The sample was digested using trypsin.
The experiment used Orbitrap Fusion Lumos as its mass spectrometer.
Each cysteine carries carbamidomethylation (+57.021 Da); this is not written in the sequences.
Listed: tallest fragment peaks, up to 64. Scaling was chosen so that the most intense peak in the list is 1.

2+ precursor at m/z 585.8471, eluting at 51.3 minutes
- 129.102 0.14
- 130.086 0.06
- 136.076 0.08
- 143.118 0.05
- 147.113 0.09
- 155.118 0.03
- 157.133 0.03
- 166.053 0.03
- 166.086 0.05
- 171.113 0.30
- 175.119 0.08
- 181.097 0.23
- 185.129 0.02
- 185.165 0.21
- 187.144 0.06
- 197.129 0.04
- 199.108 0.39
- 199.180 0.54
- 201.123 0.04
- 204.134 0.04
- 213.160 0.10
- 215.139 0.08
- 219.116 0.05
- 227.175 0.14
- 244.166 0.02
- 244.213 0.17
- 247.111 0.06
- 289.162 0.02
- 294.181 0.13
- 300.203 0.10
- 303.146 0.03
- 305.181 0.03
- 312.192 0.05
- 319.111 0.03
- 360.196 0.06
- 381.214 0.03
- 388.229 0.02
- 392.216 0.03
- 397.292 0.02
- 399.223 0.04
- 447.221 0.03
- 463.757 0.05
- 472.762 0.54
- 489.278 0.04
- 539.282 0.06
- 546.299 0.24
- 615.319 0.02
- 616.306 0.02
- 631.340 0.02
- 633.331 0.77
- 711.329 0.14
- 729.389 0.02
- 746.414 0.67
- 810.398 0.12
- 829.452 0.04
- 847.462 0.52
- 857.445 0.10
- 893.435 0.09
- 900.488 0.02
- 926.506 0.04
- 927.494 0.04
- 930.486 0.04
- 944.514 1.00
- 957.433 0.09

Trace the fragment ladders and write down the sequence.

The neutral mass of the precursor (m/z 585.8471, 2+) is 1169.680 Da.

y ions, from the C-terminus, starting at water plus a proton (19.018):
y1 175.119: +156.101 = R
y2 289.162: +114.043 = N
y3 388.229: +99.067 = V
y4 489.278: +101.049 = T
y5 546.299: +57.021 = G
y6 633.331: +87.032 = S
y7 746.414: +113.083 = L/I
y8 847.462: +101.048 = T
y9 944.514: +97.052 = P
From the last y ion to the intact peptide (MH+): 226.17 = tentatively L/I + L/I

These singly charged ions give only part of the sequence: [226.17 Da]PTLSGTVNR. Mass does not tell L from I, so L stands for either.

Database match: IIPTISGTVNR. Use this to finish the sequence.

Gap 226.17 -> II (226.168)
Peptide mass: 1169.677 Da (calculated).

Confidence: very strong
Peak labels:
m/z 171.113: int. PT-CO
m/z 175.119: y1
m/z 181.097: int. PT-H2O
m/z 187.144: int. TI-CO
m/z 197.129: int. TI-H2O
m/z 199.108: int. PT
m/z 199.180: a2
m/z 201.123: int. IS
m/z 215.139: int. TI
m/z 227.175: b2
m/z 289.162: y2
m/z 294.181: int. IPT-H2O
m/z 312.192: int. IPT
m/z 388.229: y3
m/z 399.223: int. PTIS
m/z 463.757: y9-H2O++
m/z 472.762: y9++
m/z 489.278: y4
m/z 546.299: y5
m/z 615.319: y6-H2O
m/z 616.306: y6-NH3
m/z 633.331: y6
m/z 729.389: y7-NH3
m/z 746.414: y7
m/z 829.452: y8-H2O
m/z 847.462: y8
m/z 926.506: y9-H2O
m/z 927.494: y9-NH3
m/z 944.514: y9
Probable co-eluting peptide: IVM[Oxidation]VGDFSTGK/2 at m/z 585.30, with y1 147.113, y2 204.134, b2 213.160, y3 305.181, b3 360.196, y4 392.216, y5 539.282, y7 711.329, y8 810.398, y9 957.433